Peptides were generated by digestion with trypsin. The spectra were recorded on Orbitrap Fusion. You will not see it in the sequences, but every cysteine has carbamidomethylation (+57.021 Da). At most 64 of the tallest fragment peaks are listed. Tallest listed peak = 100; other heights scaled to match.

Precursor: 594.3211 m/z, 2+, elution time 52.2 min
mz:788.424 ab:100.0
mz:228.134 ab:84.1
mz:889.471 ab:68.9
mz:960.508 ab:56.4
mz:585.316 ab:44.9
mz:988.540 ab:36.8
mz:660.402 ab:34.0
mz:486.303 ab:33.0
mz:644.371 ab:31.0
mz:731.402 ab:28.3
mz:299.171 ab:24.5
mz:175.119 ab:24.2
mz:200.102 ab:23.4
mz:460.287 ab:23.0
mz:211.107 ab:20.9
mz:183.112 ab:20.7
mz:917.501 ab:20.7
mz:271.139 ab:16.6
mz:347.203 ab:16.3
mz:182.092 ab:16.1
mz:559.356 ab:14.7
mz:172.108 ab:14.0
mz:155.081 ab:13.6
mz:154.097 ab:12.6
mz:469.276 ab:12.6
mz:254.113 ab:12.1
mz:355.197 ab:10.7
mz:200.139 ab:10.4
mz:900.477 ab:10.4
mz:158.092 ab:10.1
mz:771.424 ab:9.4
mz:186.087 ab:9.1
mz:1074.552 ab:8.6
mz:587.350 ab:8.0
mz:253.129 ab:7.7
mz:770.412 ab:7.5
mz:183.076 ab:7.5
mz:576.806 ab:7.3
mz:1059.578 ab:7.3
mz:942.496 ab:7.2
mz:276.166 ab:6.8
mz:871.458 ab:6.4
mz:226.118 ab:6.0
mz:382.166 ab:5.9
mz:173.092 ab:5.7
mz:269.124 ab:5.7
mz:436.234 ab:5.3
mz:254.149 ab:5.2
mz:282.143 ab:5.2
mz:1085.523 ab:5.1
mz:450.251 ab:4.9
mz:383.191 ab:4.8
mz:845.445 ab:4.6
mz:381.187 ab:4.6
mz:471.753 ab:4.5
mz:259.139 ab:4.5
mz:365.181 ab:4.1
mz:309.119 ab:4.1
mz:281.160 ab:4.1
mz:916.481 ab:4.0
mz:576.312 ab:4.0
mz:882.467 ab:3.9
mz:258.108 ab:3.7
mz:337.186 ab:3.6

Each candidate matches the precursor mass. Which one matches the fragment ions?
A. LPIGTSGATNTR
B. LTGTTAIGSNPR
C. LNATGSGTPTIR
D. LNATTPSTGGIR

The answer is C, LNATGSGTPTIR.

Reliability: 0.98
Ions assigned: 155.08 int AT-H2O | 158.09 y_1-NH3 | 173.09 int AT | 175.12 y_1 | 186.09 int NA | 200.14 a_2 | 211.11 b_2-NH3 | 228.13 b_2 | 281.16 b_3-H2O | 282.14 b_3-NH3 | 299.17 b_3 | 383.19 b_4-NH3 | 436.23 y_9-H2O(2+) | 469.28 y_4-NH3 | 471.75 y_10-H2O(2+) | 486.30 y_4 | 585.32 precursor-H2O(2+) | 587.35 y_5 | 644.37 y_6 | 731.40 y_7 | 770.41 y_8-H2O | 788.42 y_8 | 871.46 y_9-H2O | 889.47 y_9 | 942.50 y_10-H2O | 960.51 y_10 | 1074.55 y_11
Probably co-isolated: QAAQETVLATR, 2+, precursor 594.32. Ions: 200.10 b_2 | 271.14 b_3 | 276.17 y_2 | 347.20 y_3 | 460.29 y_4 | 559.36 y_5 | 660.40 y_6 | 917.50 y_8 | 988.54 y_9 | 1059.58 y_10